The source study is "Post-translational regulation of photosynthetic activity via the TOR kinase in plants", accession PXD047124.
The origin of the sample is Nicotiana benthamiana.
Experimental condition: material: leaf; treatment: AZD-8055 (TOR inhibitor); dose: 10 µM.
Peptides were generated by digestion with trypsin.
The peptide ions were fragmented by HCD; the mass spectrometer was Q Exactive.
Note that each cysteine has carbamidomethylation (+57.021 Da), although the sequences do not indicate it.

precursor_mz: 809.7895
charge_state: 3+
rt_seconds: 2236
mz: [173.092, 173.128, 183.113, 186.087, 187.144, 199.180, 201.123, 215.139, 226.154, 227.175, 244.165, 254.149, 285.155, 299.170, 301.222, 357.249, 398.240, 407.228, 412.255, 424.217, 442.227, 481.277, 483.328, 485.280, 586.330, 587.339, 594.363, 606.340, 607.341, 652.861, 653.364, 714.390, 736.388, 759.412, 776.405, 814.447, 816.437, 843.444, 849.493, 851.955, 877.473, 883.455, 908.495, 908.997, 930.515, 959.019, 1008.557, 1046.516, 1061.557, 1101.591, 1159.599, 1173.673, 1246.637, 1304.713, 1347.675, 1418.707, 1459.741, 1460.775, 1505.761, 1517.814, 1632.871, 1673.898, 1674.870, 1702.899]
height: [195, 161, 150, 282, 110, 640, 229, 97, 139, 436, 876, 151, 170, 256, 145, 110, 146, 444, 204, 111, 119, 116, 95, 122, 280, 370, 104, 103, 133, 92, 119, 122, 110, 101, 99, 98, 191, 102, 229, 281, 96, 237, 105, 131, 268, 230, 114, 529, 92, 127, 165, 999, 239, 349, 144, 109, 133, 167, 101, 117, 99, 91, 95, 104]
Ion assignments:
244.165	y(2)
357.249	y(3)
849.493	y(7)
1173.673	y(10)
587.339	y(10)^2
1304.713	y(11)
652.861	y(11)^2
1517.814	y(14)
759.412	y(14)^2
816.437	y(15)^2
1702.899	y(16)
851.955	y(16)^2
908.495	y(17)^2
959.019	y(18)^2
1008.557	y(19)^2
227.175	b(2)
412.255	b(4)
226.154	y(2)-H2O
843.444	y(16)-NH3^2
594.363	b(6)-H2O
199.180	a(2)
173.128	internal-VT-CO
183.113	internal-VT-H2O
186.087	internal-GQ
187.144	internal-TI-CO
201.123	internal-VT
215.139	internal-TI
285.155	internal-GQV
299.170	internal-LGQ
398.240	internal-LGQV
653.364	y(11)^2 13C
908.997	y(17)^2 13C
Peptide: LLGQVTIANGGVMPNIHQNLLPK
Match confidence: tentative
Competing matches: ILGQVTIANGGVMPNIHQNLLPK (tentative)